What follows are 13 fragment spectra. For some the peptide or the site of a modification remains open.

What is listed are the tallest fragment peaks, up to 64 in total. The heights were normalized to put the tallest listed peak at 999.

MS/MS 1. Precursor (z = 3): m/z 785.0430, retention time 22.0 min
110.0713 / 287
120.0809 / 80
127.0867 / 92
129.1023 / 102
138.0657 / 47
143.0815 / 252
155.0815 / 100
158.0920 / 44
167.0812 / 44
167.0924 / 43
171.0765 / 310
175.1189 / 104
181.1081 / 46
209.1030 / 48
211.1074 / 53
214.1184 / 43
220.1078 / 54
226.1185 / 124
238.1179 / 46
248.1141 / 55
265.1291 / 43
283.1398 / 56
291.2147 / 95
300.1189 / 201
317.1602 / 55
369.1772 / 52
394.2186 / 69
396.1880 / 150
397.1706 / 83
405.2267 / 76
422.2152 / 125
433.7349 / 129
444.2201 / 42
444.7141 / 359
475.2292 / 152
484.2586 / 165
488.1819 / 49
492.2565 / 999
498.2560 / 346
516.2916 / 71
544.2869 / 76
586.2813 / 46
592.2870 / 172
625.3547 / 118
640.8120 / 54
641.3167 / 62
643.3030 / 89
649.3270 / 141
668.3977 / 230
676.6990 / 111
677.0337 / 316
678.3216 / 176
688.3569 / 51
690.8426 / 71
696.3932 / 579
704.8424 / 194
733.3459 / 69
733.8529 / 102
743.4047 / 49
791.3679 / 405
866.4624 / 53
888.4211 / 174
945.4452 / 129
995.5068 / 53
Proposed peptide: [+144.1021]-RGPP[+15.9949]GAP[+15.9949]GEMGPQGPP[+15.9949]GEP[+15.9949]GFR (more likely than not, 70%); alternatively something else (less likely, 30%)
Marked peaks: 120.0809 immonium F; 127.0867 internal GP-CO; 143.0815 internal P[+15.9949]G-CO; 155.0815 internal GP; 158.0920 y1-NH3; 171.0765 internal P[+15.9949]G; 175.1189 y1; 211.1074 internal PP[+15.9949]; 226.1185 internal PQ; 238.1179 y4-NH3++; 283.1398 internal GPQ; 300.1189 internal P[+15.9949]GE; 396.1880 y7++; 397.1706 internal PP[+15.9949]GE; 405.2267 b7++; 433.7349 b8++; 444.7141 y8++; 475.2292 y4-NH3; 488.1819 internal P[+15.9949]GEMG; 492.2565 y4; 498.2560 b9++; 592.2870 b11++; 625.3547 b5; 640.8120 b12++; 641.3167 b12++ 13C; 668.3977 a6; 678.3216 y6; 696.3932 b6; 704.8424 b13++; 733.3459 b14++; 733.8529 b14++ 13C; 791.3679 y7; 866.4624 b8; 888.4211 y8; 945.4452 y9; 995.5068 b9

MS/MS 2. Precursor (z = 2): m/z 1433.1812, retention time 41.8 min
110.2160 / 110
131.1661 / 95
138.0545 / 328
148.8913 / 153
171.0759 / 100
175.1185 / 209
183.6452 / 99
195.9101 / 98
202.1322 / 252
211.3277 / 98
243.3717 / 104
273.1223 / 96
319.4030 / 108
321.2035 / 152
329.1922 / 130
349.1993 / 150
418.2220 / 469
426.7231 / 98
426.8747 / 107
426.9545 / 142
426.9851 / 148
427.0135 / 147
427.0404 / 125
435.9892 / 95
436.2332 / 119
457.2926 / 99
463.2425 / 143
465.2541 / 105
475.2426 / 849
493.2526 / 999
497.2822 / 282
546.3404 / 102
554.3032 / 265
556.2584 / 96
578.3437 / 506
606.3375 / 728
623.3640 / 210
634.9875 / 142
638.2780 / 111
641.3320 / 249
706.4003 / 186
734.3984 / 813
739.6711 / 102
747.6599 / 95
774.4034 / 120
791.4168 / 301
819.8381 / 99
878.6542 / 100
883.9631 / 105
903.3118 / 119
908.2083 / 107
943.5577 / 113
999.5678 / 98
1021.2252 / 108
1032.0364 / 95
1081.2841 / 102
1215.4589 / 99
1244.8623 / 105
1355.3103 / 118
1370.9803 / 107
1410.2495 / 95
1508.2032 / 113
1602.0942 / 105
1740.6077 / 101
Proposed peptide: [+144.1021]-GFSGLQGP[+15.9949]P[+15.9949]GPP[+15.9949]GSP[+15.9949]GEQGPSGASGPAGPR (less likely, 10%); alternatively [+144.1021]-GFSGLQGPP[+15.9949]GP[+15.9949]P[+15.9949]GSP[+15.9949]GEQGPSGASGPAGPR (less likely, 10%); alternatively [+144.1021]-GFSGLQGPP[+15.9949]GPP[+15.9949]GSP[+15.9949]GEQGP[+15.9949]SGASGPAGPR (less likely, 10%); alternatively something else (more likely than not, 70%)
These differ only in where the modification sits.
Marked peaks, taking the likeliest candidate: 171.0759 internal GP[+15.9949]; 175.1185 y1; 202.1322 b1; 321.2035 a2; 329.1922 y3; 349.1993 b2; 418.2220 b3-H2O; 436.2332 b3; 465.2541 a4; 475.2426 b4-H2O; 493.2526 b4; 497.2822 y5; 554.3032 y6; 578.3437 a5; 606.3375 b5; 641.3320 y7; 706.4003 a6; 734.3984 b6; 791.4168 b7

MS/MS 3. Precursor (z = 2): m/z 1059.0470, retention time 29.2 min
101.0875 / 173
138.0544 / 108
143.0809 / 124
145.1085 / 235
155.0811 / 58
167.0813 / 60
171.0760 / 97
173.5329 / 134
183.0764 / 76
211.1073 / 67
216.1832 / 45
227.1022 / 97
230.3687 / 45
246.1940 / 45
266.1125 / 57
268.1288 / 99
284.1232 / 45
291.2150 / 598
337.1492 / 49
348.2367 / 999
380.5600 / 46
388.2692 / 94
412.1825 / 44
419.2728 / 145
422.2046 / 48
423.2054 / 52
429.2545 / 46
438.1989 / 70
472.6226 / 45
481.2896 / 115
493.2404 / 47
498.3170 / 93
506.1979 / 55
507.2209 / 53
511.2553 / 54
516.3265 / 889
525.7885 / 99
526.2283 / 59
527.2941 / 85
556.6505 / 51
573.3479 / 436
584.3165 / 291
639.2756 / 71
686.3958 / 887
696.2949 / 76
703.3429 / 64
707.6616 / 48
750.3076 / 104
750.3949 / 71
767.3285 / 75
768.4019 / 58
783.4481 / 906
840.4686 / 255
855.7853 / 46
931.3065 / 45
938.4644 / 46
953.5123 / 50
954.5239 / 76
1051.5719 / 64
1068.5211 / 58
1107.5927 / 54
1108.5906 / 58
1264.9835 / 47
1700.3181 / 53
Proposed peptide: [+144.1021]-VGP[+15.9949]P[+15.9949]GPSGNAGPP[+15.9949]GPP[+15.9949]GPAGK[+144.1021] (more likely than not, 70%); alternatively something else (less likely, 30%)
Marked peaks: 143.0809 internal GP[+15.9949]-CO; 145.1085 whole tag; 155.0811 internal GP; 171.0760 internal GP[+15.9949]; 211.1073 internal PP[+15.9949]; 216.1832 a1; 227.1022 internal P[+15.9949]P[+15.9949]; 268.1288 internal P[+15.9949]GP; 284.1232 internal GP[+15.9949]P[+15.9949]; 291.2150 y1; 348.2367 y2; 412.1825 internal P[+15.9949]GPSG; 419.2728 y3; 438.1989 internal P[+15.9949]GPP[+15.9949]G; 493.2404 internal PP[+15.9949]GPAG; 498.3170 y4-H2O; 516.3265 y4; 525.7885 y10++; 526.2283 internal P[+15.9949]GPSGN; 527.2941 b4; 573.3479 y5; 584.3165 b5; 686.3958 y6; 750.3949 b7-H2O; 768.4019 b7; 783.4481 y7; 840.4686 y8; 953.5123 y9; 1107.5927 y11; 1108.5906 y11 13C

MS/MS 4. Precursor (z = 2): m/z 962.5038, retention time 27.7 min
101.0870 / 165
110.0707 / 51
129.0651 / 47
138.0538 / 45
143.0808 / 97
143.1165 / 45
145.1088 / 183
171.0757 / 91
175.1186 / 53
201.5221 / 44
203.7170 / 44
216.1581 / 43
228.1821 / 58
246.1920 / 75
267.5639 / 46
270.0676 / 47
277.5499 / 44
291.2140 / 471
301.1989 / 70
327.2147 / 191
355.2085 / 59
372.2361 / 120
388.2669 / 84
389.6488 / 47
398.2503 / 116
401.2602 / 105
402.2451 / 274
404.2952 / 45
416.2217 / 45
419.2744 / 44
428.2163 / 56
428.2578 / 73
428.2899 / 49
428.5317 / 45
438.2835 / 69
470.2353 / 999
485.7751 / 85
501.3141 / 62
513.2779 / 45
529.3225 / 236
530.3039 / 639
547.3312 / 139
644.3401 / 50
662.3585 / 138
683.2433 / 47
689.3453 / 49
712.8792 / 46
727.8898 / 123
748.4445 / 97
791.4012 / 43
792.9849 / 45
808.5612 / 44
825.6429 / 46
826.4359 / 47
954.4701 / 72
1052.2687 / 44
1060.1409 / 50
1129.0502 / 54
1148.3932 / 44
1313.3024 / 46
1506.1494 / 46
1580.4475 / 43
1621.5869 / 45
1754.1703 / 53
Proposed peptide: [+144.1021]-E[-18.0106]VDLK[+144.1021]DYEDQQK[+144.1021] (more likely than not, 80%); alternatively [+144.1021]-EVD[-18.0106]LK[+144.1021]DYEDQQK[+144.1021] (less likely, 10%)
These differ only in where the modification sits.
Marked peaks, taking the likeliest candidate: 145.1088 whole tag; 291.2140 y1; 327.2147 a2; 355.2085 b2; 401.2602 y2-H2O; 402.2451 y2-NH3; 419.2744 y2; 470.2353 b3; 485.7751 b6++; 501.3141 internal DLK[+144.1021]; 529.3225 y3-H2O; 530.3039 y3-NH3; 547.3312 y3; 644.3401 y4-H2O; 662.3585 y4; 689.3453 b9++; 727.8898 y9++; 791.4012 y5; 826.4359 y11-NH3++; 954.4701 y6

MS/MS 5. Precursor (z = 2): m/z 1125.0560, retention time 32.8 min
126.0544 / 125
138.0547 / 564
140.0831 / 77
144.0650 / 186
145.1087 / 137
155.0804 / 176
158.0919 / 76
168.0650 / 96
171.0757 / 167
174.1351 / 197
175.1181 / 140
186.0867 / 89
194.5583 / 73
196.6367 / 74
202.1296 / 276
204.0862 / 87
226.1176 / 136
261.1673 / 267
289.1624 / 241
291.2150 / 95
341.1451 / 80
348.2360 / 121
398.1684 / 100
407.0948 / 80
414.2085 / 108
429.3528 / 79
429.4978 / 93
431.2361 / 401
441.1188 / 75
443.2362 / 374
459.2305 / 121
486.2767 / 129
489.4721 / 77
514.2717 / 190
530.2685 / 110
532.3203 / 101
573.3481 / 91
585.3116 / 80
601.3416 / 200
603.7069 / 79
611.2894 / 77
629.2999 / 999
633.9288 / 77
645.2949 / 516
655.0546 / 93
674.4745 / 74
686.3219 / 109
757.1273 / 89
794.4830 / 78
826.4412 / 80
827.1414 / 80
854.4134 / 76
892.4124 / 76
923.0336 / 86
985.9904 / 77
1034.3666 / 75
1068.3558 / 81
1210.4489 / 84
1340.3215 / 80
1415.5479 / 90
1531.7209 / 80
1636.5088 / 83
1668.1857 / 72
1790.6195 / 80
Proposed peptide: [+144.1021]-GSPGADGPAGAP[+15.9949]GTP[+15.9949]GPQGIAGQR (less likely, 35%); alternatively something else (more likely than not, 65%)
Marked peaks: 145.1087 whole tag; 155.0804 internal PG; 158.0919 y1-NH3; 171.0757 internal P[+15.9949]G; 174.1351 a1; 175.1181 y1; 186.0867 internal QG; 202.1296 b1; 226.1176 internal PQ; 261.1673 a2; 289.1624 b2; 341.1451 internal PGAD; 398.1684 internal PGADG; 414.2085 y4-NH3; 431.2361 y4; 443.2362 b4; 486.2767 a5; 514.2717 b5; 601.3416 y6; 611.2894 b6-H2O; 629.2999 b6; 686.3219 b7; 826.4412 y8; 854.4134 b9

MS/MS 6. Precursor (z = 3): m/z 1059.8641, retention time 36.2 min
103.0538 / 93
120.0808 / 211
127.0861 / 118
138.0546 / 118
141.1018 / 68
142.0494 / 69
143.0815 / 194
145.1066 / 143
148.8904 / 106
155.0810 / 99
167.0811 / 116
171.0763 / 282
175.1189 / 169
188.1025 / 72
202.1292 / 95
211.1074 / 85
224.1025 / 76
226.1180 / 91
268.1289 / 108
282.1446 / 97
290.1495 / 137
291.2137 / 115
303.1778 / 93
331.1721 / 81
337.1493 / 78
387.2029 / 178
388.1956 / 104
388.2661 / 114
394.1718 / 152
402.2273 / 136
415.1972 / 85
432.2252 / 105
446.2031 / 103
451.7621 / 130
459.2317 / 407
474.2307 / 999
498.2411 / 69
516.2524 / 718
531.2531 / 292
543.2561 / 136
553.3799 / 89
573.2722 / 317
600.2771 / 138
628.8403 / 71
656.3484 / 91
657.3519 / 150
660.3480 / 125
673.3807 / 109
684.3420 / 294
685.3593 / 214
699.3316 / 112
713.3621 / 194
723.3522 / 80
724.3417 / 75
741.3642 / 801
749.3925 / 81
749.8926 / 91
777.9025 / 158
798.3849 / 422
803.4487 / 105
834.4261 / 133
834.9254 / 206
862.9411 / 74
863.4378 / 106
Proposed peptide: [+144.1021]-GDEGPIGHQGPIGQEGAPGRPGSPGLPGMPGR with an M+1 precursor (about even, 60%); alternatively something else (about even, 40%)
Marked peaks: 175.1189 y1; 202.1292 b1; 446.2031 b3; 600.2771 b5; 713.3621 b6

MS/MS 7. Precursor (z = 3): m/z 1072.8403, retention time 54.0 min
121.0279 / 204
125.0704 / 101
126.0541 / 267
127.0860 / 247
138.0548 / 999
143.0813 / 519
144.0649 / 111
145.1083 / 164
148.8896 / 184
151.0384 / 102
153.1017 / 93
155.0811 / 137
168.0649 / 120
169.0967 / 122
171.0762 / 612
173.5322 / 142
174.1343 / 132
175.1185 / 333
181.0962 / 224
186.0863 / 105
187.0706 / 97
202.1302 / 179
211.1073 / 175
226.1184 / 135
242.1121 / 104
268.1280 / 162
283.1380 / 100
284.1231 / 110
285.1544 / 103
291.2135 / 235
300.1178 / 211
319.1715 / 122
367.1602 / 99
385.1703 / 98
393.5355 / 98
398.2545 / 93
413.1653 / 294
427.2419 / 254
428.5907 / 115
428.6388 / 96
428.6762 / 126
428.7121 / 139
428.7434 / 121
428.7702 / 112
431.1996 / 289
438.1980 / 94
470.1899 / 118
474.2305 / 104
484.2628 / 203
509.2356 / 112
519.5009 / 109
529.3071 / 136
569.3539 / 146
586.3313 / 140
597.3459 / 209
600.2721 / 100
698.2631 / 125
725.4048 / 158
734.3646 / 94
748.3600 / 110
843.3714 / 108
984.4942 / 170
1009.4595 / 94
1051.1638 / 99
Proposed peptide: [+144.1021]-GPQGLQGQQGGAGP[+15.9949]TGPP[+15.9949]GEP[+15.9949]GDP[+15.9949]GPMGPIGSR (less likely, 15%); alternatively [+144.1021]-GPQGLQGQQGGAGPTGP[+15.9949]P[+15.9949]GEP[+15.9949]GDP[+15.9949]GPMGPIGSR (less likely, 15%); alternatively something else (more likely than not, 70%)
These differ only in where the modification sits.
Marked peaks, taking the likeliest candidate: 145.1083 whole tag; 174.1343 a1; 175.1185 y1; 202.1302 b1; 285.1544 y6-NH3++; 319.1715 y3; 427.2419 b3; 484.2628 b4; 529.3071 y5; 569.3539 a5; 586.3313 y6; 597.3459 b5; 725.4048 b6; 984.4942 y10

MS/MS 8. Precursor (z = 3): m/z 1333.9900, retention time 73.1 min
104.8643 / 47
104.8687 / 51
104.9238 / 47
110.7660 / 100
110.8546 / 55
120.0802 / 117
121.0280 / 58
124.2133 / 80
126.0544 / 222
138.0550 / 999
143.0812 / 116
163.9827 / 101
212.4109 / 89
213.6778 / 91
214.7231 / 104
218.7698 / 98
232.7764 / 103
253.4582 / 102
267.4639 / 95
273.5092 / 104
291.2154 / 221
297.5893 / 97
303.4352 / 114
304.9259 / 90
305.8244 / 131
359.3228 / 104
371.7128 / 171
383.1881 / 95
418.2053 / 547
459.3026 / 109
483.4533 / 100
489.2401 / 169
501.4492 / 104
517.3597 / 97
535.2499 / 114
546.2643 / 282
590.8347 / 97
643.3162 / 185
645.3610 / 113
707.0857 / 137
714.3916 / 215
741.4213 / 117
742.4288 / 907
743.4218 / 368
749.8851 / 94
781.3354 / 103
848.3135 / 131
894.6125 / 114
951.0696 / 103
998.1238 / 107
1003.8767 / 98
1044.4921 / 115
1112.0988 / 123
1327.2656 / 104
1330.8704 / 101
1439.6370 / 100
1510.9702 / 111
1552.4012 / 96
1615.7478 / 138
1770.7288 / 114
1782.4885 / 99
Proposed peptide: [+144.1021]-TGDAGPVGP[+15.9949]P[+15.9949]GPP[+15.9949]GPP[+15.9949]GPPGPPSAGFDFSFLPQPPQEK[+144.1021] (less likely, 10%); alternatively [+144.1021]-TGDAGPVGP[+15.9949]P[+15.9949]GPP[+15.9949]GPPGPP[+15.9949]GPPSAGFDFSFLPQPPQEK[+144.1021] (less likely, 10%); alternatively [+144.1021]-TGDAGPVGPP[+15.9949]GP[+15.9949]P[+15.9949]GPP[+15.9949]GPPGPPSAGFDFSFLPQPPQEK[+144.1021] (less likely, 5%); alternatively [+144.1021]-TGDAGPVGPP[+15.9949]GP[+15.9949]P[+15.9949]GPPGPP[+15.9949]GPPSAGFDFSFLPQPPQEK[+144.1021] (less likely, 5%); alternatively something else (more likely than not, 70%)
These differ only in where the modification sits.
Marked peaks, taking the likeliest candidate: 120.0802 immonium F; 291.2154 y1; 371.7128 y5++; 418.2053 b3; 489.2401 b4; 535.2499 internal P[+15.9949]GPP[+15.9949]GP; 546.2643 b5; 643.3162 b6; 645.3610 y4; 742.4288 y5

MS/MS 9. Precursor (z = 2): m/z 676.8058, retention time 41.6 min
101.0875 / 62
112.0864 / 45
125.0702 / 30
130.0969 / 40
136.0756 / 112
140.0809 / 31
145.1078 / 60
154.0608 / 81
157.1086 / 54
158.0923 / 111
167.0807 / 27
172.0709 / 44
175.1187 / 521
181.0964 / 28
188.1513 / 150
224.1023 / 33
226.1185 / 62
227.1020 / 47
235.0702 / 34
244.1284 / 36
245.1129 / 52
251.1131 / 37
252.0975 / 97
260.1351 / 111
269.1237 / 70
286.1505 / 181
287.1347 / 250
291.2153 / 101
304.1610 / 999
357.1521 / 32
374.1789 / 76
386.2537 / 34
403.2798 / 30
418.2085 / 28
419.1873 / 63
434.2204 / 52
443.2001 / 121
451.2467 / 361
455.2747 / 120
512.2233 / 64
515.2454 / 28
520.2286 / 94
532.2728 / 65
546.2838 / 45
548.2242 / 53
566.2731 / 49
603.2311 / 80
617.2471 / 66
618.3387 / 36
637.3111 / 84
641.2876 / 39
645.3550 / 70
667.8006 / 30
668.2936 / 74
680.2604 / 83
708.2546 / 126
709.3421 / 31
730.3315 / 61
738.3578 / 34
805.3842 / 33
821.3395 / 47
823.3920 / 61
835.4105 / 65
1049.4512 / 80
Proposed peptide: [+144.1021]-DNC[+71.0371]C[+57.0215]ILDER (highly likely, 90%)
Modifications: an iTRAQ 4-plex tag on the N-terminus, propionamide on C3 and carbamidomethylation on C4
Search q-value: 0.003
Stretches of unproven order: none
Marked peaks: 112.0864 immonium R-NH3; 145.1078 whole tag; 157.1086 y1-H2O; 158.0923 y1-NH3; 175.1187 y1; 260.1351 b1; 286.1505 y2-H2O; 287.1347 y2-NH3; 304.1610 y2; 357.1521 b2-NH3; 374.1789 b2; 419.1873 y3; 515.2454 y4-NH3; 520.2286 a3; 532.2728 y4; 548.2242 b3; 645.3550 y5; 667.8006 prec-H2O++; 668.2936 prec-NH3++; 680.2604 a4; 708.2546 b4; 805.3842 y6; 821.3395 b5; 1049.4512 b7

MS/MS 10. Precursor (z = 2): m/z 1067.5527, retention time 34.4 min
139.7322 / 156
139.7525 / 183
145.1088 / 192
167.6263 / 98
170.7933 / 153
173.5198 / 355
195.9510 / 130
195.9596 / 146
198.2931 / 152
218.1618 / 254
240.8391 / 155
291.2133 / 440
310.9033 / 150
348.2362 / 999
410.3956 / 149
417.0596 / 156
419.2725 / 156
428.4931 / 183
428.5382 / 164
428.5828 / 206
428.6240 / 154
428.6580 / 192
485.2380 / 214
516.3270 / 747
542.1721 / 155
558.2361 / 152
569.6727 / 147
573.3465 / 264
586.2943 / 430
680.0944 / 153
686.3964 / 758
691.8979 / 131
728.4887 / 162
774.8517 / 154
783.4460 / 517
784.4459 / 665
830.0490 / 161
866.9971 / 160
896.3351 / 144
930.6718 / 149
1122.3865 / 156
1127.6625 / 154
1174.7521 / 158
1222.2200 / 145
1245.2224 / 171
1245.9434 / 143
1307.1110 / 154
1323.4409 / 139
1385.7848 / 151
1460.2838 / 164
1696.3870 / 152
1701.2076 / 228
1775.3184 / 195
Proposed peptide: [+144.1021]-TGP[+15.9949]P[+15.9949]GPSGISGPP[+15.9949]GPP[+15.9949]GPAGK[+144.1021] (less likely, 35%); alternatively something else (more likely than not, 65%)
Marked peaks: 145.1088 whole tag; 218.1618 a1; 291.2133 y1; 348.2362 y2; 419.2725 y3; 516.3270 y4; 573.3465 y5; 586.2943 b5; 686.3964 y6; 783.4460 y7

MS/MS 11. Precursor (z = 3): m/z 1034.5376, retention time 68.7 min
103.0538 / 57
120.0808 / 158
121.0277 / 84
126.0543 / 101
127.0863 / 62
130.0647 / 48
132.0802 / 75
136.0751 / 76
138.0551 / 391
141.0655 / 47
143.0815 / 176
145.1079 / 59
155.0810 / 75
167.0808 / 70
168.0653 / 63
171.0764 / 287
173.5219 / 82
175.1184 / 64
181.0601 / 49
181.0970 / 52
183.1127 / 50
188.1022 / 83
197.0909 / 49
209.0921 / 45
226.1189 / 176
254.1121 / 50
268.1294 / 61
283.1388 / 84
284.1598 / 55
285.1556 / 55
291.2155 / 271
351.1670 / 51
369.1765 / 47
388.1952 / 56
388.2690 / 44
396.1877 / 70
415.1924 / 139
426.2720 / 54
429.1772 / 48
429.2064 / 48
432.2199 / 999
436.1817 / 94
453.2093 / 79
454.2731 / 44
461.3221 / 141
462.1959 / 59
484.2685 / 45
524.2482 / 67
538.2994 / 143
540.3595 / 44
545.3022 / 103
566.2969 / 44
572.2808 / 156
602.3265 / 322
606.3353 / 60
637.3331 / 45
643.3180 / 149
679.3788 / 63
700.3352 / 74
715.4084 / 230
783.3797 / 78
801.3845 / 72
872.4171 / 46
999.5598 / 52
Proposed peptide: [+144.1021]-GPSGEAGTAGPP[+15.9949]GTP[+15.9949]GPQGLLGAP[+15.9949]GILGLP[+15.9949]GSR (less likely, 30%); alternatively something else (more likely than not, 70%)
Marked peaks: 145.1079 whole tag; 175.1184 y1; 226.1189 internal AGP; 268.1294 internal GPP[+15.9949]; 283.1388 internal GPQ; 284.1598 internal P[+15.9949]GI; 369.1765 internal PP[+15.9949]GT; 396.1877 internal P[+15.9949]GPQ; 415.1924 y4-NH3; 432.2199 y4; 453.2093 internal P[+15.9949]GPQG; 545.3022 y5; 572.2808 b5; 602.3265 y6; 643.3180 b6; 700.3352 b7; 715.4084 y7; 783.3797 b8-H2O; 801.3845 b8; 872.4171 b9

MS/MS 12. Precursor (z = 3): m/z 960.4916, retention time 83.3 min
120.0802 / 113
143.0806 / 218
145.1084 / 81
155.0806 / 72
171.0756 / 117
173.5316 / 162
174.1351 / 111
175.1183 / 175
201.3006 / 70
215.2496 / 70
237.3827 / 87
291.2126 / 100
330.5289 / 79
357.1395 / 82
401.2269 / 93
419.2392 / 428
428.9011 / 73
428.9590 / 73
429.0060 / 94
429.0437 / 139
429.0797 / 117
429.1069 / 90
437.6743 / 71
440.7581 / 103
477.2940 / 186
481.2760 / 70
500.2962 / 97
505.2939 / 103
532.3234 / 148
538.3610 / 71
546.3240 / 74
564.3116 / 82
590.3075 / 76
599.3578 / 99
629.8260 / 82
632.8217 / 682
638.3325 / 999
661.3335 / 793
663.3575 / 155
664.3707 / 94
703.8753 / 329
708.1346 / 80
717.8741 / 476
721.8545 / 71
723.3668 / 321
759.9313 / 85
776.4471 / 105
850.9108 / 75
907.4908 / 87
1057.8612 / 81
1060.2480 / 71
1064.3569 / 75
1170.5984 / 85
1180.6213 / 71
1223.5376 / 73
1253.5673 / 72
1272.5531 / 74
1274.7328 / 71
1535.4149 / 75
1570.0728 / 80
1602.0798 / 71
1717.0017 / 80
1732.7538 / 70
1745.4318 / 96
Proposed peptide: [+144.1021]-GPP[+15.9949]GRP[+15.9949]GLP[+15.9949]GADGLP[+15.9949]GP[+15.9949]PGTMLMLPFR (less likely, 20%); alternatively [+144.1021]-GP[+15.9949]P[+15.9949]GRP[+15.9949]GLPGADGLP[+15.9949]GPP[+15.9949]GTMLMLPFR (less likely, 15%); alternatively something else (more likely than not, 65%)
These differ only in where the modification sits.
Marked peaks, taking the likeliest candidate: 120.0802 immonium F; 143.0806 internal P[+15.9949]G-CO; 145.1084 whole tag; 155.0806 internal PG; 171.0756 internal P[+15.9949]G; 174.1351 a1; 175.1183 y1; 357.1395 internal P[+15.9949]GAD; 401.2269 y3-H2O; 419.2392 y3; 532.3234 y4; 632.8217 b12++; 638.3325 y11++; 661.3335 b13++; 663.3575 y5; 717.8741 b14++; 723.3668 y13++; 776.4471 y6; 907.4908 y7

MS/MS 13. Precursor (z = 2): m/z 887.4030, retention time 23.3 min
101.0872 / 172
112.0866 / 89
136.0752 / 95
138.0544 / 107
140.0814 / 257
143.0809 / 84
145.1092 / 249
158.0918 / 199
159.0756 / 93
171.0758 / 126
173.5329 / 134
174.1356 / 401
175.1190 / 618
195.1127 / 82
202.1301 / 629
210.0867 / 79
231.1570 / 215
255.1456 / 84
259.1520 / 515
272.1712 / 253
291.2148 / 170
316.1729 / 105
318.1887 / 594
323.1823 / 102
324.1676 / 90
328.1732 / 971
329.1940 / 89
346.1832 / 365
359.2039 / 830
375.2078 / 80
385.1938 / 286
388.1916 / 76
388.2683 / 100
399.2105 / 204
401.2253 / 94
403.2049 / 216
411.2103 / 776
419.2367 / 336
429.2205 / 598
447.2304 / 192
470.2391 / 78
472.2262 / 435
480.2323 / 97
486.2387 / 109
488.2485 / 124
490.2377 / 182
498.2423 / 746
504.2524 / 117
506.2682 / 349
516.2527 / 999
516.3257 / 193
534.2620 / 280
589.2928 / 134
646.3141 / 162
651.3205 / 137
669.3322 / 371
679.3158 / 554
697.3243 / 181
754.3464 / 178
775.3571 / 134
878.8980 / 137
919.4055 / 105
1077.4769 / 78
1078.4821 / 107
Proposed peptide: [+144.1021]-GGSTSYGTGSE[+57.0215]TESPR (about even, 55%); alternatively [+144.1021]-GGSTSYGTGSETE[+57.0215]SPR (less likely, 15%); alternatively something else (less likely, 30%)
These differ only in where the modification sits.
Marked peaks, taking the likeliest candidate: 112.0866 immonium R-NH3; 136.0752 immonium Y; 145.1092 whole tag; 158.0918 y1-NH3; 159.0756 internal GT; 174.1356 a1; 175.1190 y1; 202.1301 b1; 231.1570 a2; 255.1456 y2-NH3; 259.1520 b2; 272.1712 y2; 318.1887 a3; 328.1732 b3-H2O; 346.1832 b3; 359.2039 y3; 419.2367 a4; 429.2205 b4-H2O; 447.2304 b4; 470.2391 y4-H2O; 488.2485 y4; 506.2682 a5; 516.2527 b5-H2O; 534.2620 b5; 589.2928 y5; 669.3322 a6; 679.3158 b6-H2O; 697.3243 b6; 754.3464 b7; 775.3571 y6; 919.4055 y8; 1077.4769 y10

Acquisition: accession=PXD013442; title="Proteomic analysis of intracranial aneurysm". organism=Homo sapiens. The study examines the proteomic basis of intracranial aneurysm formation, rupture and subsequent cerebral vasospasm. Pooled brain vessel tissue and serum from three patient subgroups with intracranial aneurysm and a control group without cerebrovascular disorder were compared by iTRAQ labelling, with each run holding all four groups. Pooled tissue disrupted in liquid nitrogen, lysed in 0.5% SDS/100 mM TEAB, BCA assay; serum pooled and depleted with MARS-14 column; iTRAQ labelling; LC-MS/MS on LTQ Orbitrap. Recorded for this sample: material: brain vessel tissue; groups in itraq mix: control and three intracranial aneurysm subgroups (pooled). The peptides come from proteins digested with trypsin. Mass spectrometer: LTQ Orbitrap. Fragmentation method: HCD.